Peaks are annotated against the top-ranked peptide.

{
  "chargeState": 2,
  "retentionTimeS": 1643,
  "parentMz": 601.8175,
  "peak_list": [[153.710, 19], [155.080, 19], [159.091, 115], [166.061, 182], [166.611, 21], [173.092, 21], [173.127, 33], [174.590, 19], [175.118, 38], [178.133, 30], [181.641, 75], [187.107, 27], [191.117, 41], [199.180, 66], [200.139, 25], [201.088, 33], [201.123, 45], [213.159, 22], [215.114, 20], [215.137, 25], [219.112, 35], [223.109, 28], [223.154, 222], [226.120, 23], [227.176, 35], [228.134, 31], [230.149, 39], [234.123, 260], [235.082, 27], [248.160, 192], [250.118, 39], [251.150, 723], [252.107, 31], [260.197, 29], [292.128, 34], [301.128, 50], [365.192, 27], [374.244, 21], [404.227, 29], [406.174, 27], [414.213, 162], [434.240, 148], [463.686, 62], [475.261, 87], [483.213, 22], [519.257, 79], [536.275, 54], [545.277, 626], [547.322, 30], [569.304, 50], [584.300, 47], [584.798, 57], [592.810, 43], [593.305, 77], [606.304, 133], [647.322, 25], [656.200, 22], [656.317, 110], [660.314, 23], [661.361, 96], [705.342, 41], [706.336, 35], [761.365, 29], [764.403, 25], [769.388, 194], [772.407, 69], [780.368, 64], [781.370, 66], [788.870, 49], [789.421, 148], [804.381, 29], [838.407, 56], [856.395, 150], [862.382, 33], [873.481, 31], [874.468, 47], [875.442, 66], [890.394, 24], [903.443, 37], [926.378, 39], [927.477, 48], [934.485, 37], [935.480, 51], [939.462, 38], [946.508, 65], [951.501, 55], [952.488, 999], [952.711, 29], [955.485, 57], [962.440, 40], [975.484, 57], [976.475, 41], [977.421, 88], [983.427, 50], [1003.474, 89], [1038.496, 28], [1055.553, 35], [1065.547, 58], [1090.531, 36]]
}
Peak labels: Imm-W = 159.091, internal NL-CO = 200.139, a(2) = 223.154, internal NL = 228.134, y(2)-H2O = 230.149, y(2) = 248.160, b(2) = 251.150, internal YQ = 292.128, internal HY = 301.128, internal YQN = 406.174, b(3) = 414.213, y(3) = 434.240, internal YQNL = 519.257, y(8)-H2O++ = 536.275, y(8)++ = 545.277, y(4) = 547.322, prec-H2O++ = 592.810, prec-NH3++ = 593.305, b(5) = 656.317, y(5) = 661.361, y(6)-NH3 = 772.407, y(6) = 789.421, a(7) = 927.477, y(7)-H2O = 934.485, y(7) = 952.488, b(7) = 955.485
Peptide candidates:
1. LHYQNLWTK (99%)
Mods: none
Mass error: -3.3 ppm
Backbone bonds with an ion: 7 of 8
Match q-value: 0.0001
Source protein: Serine/threonine-protein kinase TOR1 (TOR1, P35169)
Species: Saccharomyces cerevisiae
Residues the ladder does not order: T8-K9
Likely co-fragmented peptide: EAFSYMATQR (2+, m/z 602.28): y(1) = 175.118, b(2) = 201.088, y(3) = 404.227, y(4) = 475.261, y(5) = 606.304, y(7) = 856.395

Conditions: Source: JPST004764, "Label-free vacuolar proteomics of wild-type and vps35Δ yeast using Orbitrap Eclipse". The sample under study is from Saccharomyces cerevisiae. Vacuole isolation from stationary-phase cells; digestion with the Preomics iST kit; label-free DDA on an Orbitrap Eclipse with FAIMS (-45/-65 V); Proteome Discoverer search against UniProt yeast, 1% FDR. Recorded for this sample: strain: BY4741; material: isolated vacuoles; genotype: vps35 deletion; time: stationary phase. Protease for the digest: trypsin. Recorded with HCD fragmentation (instrument: Orbitrap Eclipse).